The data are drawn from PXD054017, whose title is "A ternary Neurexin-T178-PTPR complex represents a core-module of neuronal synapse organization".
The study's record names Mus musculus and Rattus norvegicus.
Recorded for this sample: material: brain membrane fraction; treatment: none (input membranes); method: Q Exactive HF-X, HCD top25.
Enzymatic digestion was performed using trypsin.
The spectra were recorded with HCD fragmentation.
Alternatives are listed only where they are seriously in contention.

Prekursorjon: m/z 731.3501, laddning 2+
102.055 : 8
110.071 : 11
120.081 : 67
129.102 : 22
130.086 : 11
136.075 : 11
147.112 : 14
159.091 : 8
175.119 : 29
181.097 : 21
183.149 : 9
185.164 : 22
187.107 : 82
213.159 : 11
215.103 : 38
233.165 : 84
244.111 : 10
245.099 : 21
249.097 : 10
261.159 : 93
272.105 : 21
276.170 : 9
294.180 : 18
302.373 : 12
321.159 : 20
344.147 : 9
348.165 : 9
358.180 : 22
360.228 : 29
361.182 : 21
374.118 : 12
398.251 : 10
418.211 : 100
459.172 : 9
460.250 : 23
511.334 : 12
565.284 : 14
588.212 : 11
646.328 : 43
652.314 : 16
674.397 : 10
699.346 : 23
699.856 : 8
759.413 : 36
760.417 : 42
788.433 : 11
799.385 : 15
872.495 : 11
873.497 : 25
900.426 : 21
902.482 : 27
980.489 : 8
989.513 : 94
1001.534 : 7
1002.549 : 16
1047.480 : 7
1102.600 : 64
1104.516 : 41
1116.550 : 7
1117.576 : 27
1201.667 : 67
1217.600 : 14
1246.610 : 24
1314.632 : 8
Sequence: M[+15.9949]PLGFTFSFPC[+71.0371]K [0.85]
Elemental formula: C69H100N14O17S2
Calculated monoisotopic mass: 1460.6832 Da
Matched intensity: 31%
Cleavages seen: 11 of 11
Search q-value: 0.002
Organism: Mus musculus
Residues the ladder does not order: none
Annotation:
102.055 : 8 = ?
110.071 : 11 = ?
120.081 : 67 = imm F
129.102 : 22 = y1-H2O
130.086 : 11 = y1-NH3
136.075 : 11 = ?
147.112 : 14 = y1
159.091 : 8 = ?
175.119 : 29 = ?
181.097 : 21 = b2-CH4SO
183.149 : 9 = ?
185.164 : 22 = ?
187.107 : 82 = ?
213.159 : 11 = ?
215.103 : 38 = ?
233.165 : 84 = ?
244.111 : 10 = ?
245.099 : 21 = b2
249.097 : 10 = ?
261.159 : 93 = ?
272.105 : 21 = ?
276.170 : 9 = ?
294.180 : 18 = b3-CH4SO
302.373 : 12 = ?
321.159 : 20 = y2
344.147 : 9 = ?
348.165 : 9 = ?
358.180 : 22 = b3
360.228 : 29 = ?
361.182 : 21 = ?
374.118 : 12 = ?
398.251 : 10 = ?
418.211 : 100 = y3
459.172 : 9 = ?
460.250 : 23 = ?
511.334 : 12 = ?
565.284 : 14 = y4
588.212 : 11 = ?
646.328 : 43 = ?
652.314 : 16 = y5
674.397 : 10 = ?
699.346 : 23 = precursor-CH4SO++
699.856 : 8 = precursor-CH4SO++ 13C
759.413 : 36 = ?
760.417 : 42 = ?
788.433 : 11 = ?
799.385 : 15 = y6
872.495 : 11 = ?
873.497 : 25 = ?
900.426 : 21 = y7
902.482 : 27 = ?
980.489 : 8 = b9-CH4SO
989.513 : 94 = ?
1001.534 : 7 = ?
1002.549 : 16 = ?
1047.480 : 7 = y8
1102.600 : 64 = ?
1104.516 : 41 = y9
1116.550 : 7 = ?
1117.576 : 27 = ?
1201.667 : 67 = ?
1217.600 : 14 = y10
1246.610 : 24 = ?
1314.632 : 8 = y11